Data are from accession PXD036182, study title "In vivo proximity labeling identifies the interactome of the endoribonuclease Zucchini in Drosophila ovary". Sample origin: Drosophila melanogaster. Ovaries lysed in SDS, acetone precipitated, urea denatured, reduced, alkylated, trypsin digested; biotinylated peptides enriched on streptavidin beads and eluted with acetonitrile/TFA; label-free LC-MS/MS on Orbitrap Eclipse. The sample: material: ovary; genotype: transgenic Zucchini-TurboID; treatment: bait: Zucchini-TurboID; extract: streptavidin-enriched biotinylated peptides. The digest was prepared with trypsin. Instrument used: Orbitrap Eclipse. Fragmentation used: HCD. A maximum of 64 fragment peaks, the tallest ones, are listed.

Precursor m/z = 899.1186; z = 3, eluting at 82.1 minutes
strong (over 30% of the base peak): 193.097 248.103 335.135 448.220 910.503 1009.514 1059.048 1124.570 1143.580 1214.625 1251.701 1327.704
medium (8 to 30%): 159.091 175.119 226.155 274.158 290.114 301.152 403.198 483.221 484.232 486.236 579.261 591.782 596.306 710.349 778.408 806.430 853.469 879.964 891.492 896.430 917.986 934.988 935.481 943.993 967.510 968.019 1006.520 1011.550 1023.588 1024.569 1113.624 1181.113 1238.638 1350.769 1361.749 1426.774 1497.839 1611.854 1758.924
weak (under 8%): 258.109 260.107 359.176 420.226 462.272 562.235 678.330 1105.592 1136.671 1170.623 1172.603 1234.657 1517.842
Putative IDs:
  [Carbamidomethyl]-YNLMVMQFGQVLAHDISQTSSIR, 0.60
Labelled peaks: 175.12 -> y1, 462.27 -> y4, 778.41 -> y7, 891.49 -> y8, 1006.52 -> y9, 1143.58 -> y10, 1214.63 -> y11, 1327.70 -> y12, 1426.77 -> y13, 1611.85 -> y15, 806.43 -> y15(2+), 1758.92 -> y16, 879.96 -> y16(2+), 943.99 -> y17(2+), 1009.51 -> y18(2+), 1059.05 -> y19(2+), 1124.57 -> y20(2+), 1181.11 -> y21(2+), 335.14 -> b2, 448.22 -> b3, 579.26 -> b4, 678.33 -> b5, 934.99 -> y17-18(2+), 935.48 -> y17-17(2+), 1172.60 -> y21-17(2+), 562.24 -> b4-17, 193.10 -> a1, 420.23 -> a3, 260.11 -> internal MQ, 359.18 -> internal NLM